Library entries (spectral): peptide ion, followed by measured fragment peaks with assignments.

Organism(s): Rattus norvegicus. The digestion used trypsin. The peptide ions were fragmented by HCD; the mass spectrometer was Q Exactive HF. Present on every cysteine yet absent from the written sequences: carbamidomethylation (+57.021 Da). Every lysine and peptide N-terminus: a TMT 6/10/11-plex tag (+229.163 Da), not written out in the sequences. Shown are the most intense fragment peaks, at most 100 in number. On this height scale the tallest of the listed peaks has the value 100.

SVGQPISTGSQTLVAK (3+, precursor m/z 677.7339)
BEGIN PEAKS
mz=101.072 int=19 [imm Q]
mz=102.056 int=8
mz=110.072 int=51
mz=120.081 int=41
mz=133.043 int=10
mz=136.076 int=27
mz=155.082 int=7
mz=175.119 int=17
mz=183.149 int=20
mz=212.103 int=11
mz=213.088 int=6
mz=215.140 int=9
mz=216.832 int=12
mz=216.859 int=19
mz=230.170 int=68 [tag ion]
mz=237.169 int=7
mz=248.181 int=69
mz=285.695 int=9
mz=299.137 int=5
mz=304.300 int=7
mz=318.113 int=9
mz=329.239 int=9
mz=334.221 int=12
mz=343.255 int=7
mz=344.214 int=10
mz=349.705 int=15
mz=356.157 int=9
mz=376.276 int=96 [y1]
mz=392.250 int=7
mz=406.247 int=6
mz=415.283 int=8
mz=416.274 int=6 [b2]
mz=433.298 int=8
mz=442.324 int=9
mz=447.314 int=96 [y2]
mz=472.771 int=8
mz=473.335 int=34
mz=475.344 int=8
mz=486.795 int=9
mz=491.280 int=13
mz=504.335 int=5
mz=508.311 int=7 [y8-NH3++]
mz=519.796 int=11
mz=530.275 int=6
mz=542.845 int=11
mz=543.371 int=33
mz=546.383 int=88 [y3]
mz=550.828 int=12
mz=556.339 int=7
mz=556.840 int=45
mz=561.323 int=7
mz=563.302 int=18
mz=564.305 int=59
mz=570.382 int=17
mz=571.333 int=15
mz=573.356 int=8 [a4]
mz=591.349 int=8
mz=599.383 int=7
mz=600.349 int=10
mz=601.352 int=100 [b4]
mz=607.365 int=12
mz=613.385 int=40
mz=619.339 int=9
mz=639.868 int=9
mz=642.362 int=7
mz=642.886 int=14
mz=643.363 int=16
mz=645.374 int=15
mz=646.364 int=7
mz=649.386 int=10
mz=656.362 int=7
mz=657.022 int=13
mz=657.362 int=23
mz=659.469 int=34 [y4]
mz=663.908 int=23
mz=667.434 int=14
mz=668.363 int=8
mz=668.860 int=8
mz=686.870 int=10
mz=687.382 int=11
mz=724.452 int=8
mz=734.369 int=20
mz=742.430 int=20
mz=754.373 int=7
mz=760.518 int=25 [y5]
mz=783.489 int=9 [a6]
mz=811.490 int=55 [b6]
mz=817.404 int=5
mz=829.451 int=7
mz=853.501 int=9
mz=894.490 int=8
mz=898.529 int=18 [b7]
mz=899.517 int=8
mz=937.522 int=9
mz=938.512 int=9
mz=996.460 int=8
mz=999.565 int=8 [b8]
mz=1056.578 int=6 [b9]
mz=1143.621 int=9 [b10]
mz=1220.708 int=6 [y10]
END PEAKS
Estimated probability: 0.99

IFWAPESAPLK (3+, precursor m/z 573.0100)
BEGIN PEAKS
mz=102.055 int=1 [imm E]
mz=104.053 int=2
mz=110.071 int=3
mz=113.071 int=2
mz=120.081 int=14 [imm F]
mz=133.043 int=2
mz=136.076 int=11
mz=141.102 int=2 [internal AP-CO]
mz=145.061 int=3
mz=157.134 int=2
mz=159.077 int=1 [internal SA]
mz=159.092 int=4 [imm W]
mz=169.097 int=3 [internal AP]
mz=171.077 int=2
mz=175.119 int=2
mz=175.156 int=2
mz=183.150 int=11 [internal PL-CO]
mz=185.128 int=1
mz=199.108 int=13 [internal PE-CO]
mz=211.144 int=4 [internal PL]
mz=216.098 int=15
mz=227.103 int=24 [internal PE]
mz=230.171 int=17 [tag ion]
mz=243.134 int=3
mz=245.078 int=1
mz=248.181 int=3
mz=279.134 int=2
mz=286.139 int=2
mz=293.209 int=2
mz=293.710 int=27 [y3++]
mz=296.125 int=40 [internal PES-H2O]
mz=298.140 int=2 [internal APE]
mz=301.188 int=2
mz=304.288 int=2
mz=314.135 int=12 [internal PES]
mz=315.260 int=5 [a1]
mz=329.182 int=2
mz=339.168 int=2
mz=339.210 int=1
mz=343.255 int=14 [b1]
mz=357.178 int=2
mz=358.161 int=6
mz=359.212 int=6
mz=367.161 int=7
mz=371.119 int=1
mz=374.225 int=1
mz=375.274 int=2
mz=376.276 int=52 [y1]
mz=385.174 int=2 [internal APES]
mz=430.289 int=2
mz=433.300 int=3
mz=443.326 int=1
mz=444.304 int=3
mz=447.314 int=2
mz=460.262 int=1
mz=462.328 int=1 [a2]
mz=471.299 int=1
mz=472.299 int=22
mz=476.790 int=2 [y7-H2O++]
mz=489.361 int=27 [y2]
mz=490.317 int=20
mz=499.348 int=1
mz=504.338 int=1
mz=544.380 int=3
mz=546.380 int=1
mz=547.349 int=1
mz=559.344 int=1
mz=568.407 int=2 [y3-H2O]
mz=576.393 int=1
mz=585.409 int=4
mz=586.414 int=100 [y3]
mz=590.391 int=1
mz=603.408 int=1
mz=605.385 int=1
mz=618.385 int=7
mz=619.374 int=5
mz=648.410 int=6 [a3]
mz=657.455 int=6 [y4]
mz=675.408 int=2
mz=676.403 int=36 [b3]
mz=688.392 int=3
mz=719.448 int=7 [a4]
mz=726.459 int=1
mz=744.486 int=11 [y5]
mz=746.434 int=4
mz=747.441 int=88 [b4]
mz=756.448 int=2
mz=773.460 int=3
mz=779.397 int=7
mz=810.370 int=3
mz=855.530 int=2
mz=873.526 int=3 [y6]
mz=914.475 int=2
mz=942.469 int=3
mz=970.580 int=3 [y7]
mz=973.536 int=5 [b6]
mz=1042.558 int=5 [b7-H2O]
mz=1060.572 int=5 [b7]
mz=1113.599 int=1 [b8-H2O]
mz=1131.610 int=3 [b8]
END PEAKS
Estimated probability: 0.99

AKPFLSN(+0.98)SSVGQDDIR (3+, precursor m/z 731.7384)
BEGIN PEAKS
mz=101.071 int=22 [imm Q]
mz=102.055 int=9
mz=110.072 int=76
mz=120.081 int=44 [imm F]
mz=133.043 int=17
mz=136.076 int=42
mz=173.150 int=8
mz=175.119 int=38 [y1]
mz=216.723 int=29
mz=226.119 int=14
mz=230.171 int=89 [tag ion]
mz=232.141 int=98
mz=248.182 int=31
mz=288.203 int=100 [y2]
mz=294.672 int=10
mz=303.185 int=9
mz=329.738 int=11 [b2++]
mz=342.164 int=16
mz=342.666 int=18
mz=344.214 int=27
mz=347.168 int=28
mz=358.700 int=13
mz=367.229 int=17
mz=376.277 int=39
mz=390.200 int=8
mz=393.233 int=9
mz=403.231 int=10 [y3]
mz=422.732 int=12
mz=451.798 int=8 [b4++]
mz=463.287 int=14
mz=475.227 int=20
mz=475.748 int=13
mz=476.246 int=24
mz=484.249 int=9
mz=491.282 int=90
mz=504.763 int=8
mz=508.337 int=17 [b5++]
mz=535.270 int=8
mz=535.764 int=13
mz=544.844 int=9
mz=545.309 int=13
mz=546.262 int=43
mz=549.787 int=12
mz=551.855 int=9 [b6++]
mz=560.861 int=10
mz=584.293 int=8
mz=584.801 int=9
mz=609.370 int=72 [b7++]
mz=619.342 int=25
mz=632.270 int=8
mz=659.408 int=10
mz=662.330 int=15
mz=667.407 int=8
mz=683.322 int=51
mz=696.401 int=12 [b9++]
mz=699.392 int=10
mz=701.403 int=10
mz=704.409 int=11
mz=710.357 int=49
mz=711.380 int=14
mz=716.394 int=37
mz=719.388 int=9
mz=723.387 int=12
mz=725.726 int=16 [precursor-H2O+++]
mz=726.047 int=24
mz=726.401 int=15
mz=750.408 int=8
mz=789.463 int=18
mz=796.409 int=19
mz=836.445 int=8
mz=844.452 int=25
mz=860.516 int=13
mz=861.420 int=8
mz=890.400 int=8
mz=940.440 int=10
mz=942.541 int=11
mz=951.489 int=10
mz=953.509 int=44 [b14++]
mz=956.434 int=14
mz=957.443 int=19
mz=962.468 int=10
mz=976.472 int=37 [y9]
mz=982.515 int=8
mz=1007.541 int=11
mz=1008.521 int=9
mz=1010.535 int=11
mz=1011.519 int=9
mz=1018.041 int=21
mz=1018.544 int=42
mz=1069.521 int=9
mz=1070.524 int=13
mz=1104.596 int=11
mz=1122.542 int=23
mz=1123.545 int=36
mz=1178.525 int=10 [y11]
mz=1185.537 int=13
mz=1236.627 int=12
mz=1348.611 int=9
mz=1396.653 int=12
mz=1509.749 int=8
END PEAKS
Estimated probability: 0.99